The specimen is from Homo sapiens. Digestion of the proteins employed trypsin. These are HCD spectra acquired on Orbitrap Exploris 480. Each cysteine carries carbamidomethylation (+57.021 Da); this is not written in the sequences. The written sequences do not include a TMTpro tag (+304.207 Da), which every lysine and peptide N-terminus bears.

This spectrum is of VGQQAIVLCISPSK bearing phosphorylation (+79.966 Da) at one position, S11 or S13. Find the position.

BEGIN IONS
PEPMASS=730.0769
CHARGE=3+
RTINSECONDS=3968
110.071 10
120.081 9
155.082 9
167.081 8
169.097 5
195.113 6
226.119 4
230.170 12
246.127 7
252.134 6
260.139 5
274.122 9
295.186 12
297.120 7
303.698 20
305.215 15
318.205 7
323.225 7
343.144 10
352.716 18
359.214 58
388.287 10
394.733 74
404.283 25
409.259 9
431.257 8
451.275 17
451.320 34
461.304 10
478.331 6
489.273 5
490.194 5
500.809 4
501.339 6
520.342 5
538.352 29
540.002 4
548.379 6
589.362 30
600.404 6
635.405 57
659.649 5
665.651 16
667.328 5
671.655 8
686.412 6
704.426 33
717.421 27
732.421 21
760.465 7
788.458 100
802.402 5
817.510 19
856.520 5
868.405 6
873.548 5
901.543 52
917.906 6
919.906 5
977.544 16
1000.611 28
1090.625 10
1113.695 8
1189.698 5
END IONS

With the modification on S11 there is a fit to y3(2+) at 318.205, y2 at 538.352 and y3 at 635.405; with it on S13 there is not. The modified site is S11, giving VGQQAIVLCIS(+79.97)PSK.

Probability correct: 99%
Peak identities: 788.458 b5 | 635.405 y3 | 901.543 b6 | 451.320 y1 | 704.426 y4-H3PO4 | 589.362 b3 | 538.352 y2 | 1000.611 b7 | 717.421 b4 | 404.283 b1 | 817.510 y5-H3PO4 | 352.716 y4-H3PO4(2+) | 977.544 y6-H3PO4 | 305.215 intact tag | 461.304 b2 | 1090.625 y7-H3PO4 | 409.259 y5-H3PO4(2+) | 274.122 internal LC | 1113.695 b8 | 246.127 internal LC-CO | 318.205 y3(2+) | 760.465 a5 | 873.548 a6 | 520.342 y2-H2O | 802.402 y4 | 489.273 y6-H3PO4(2+) | 1189.698 y8-H3PO4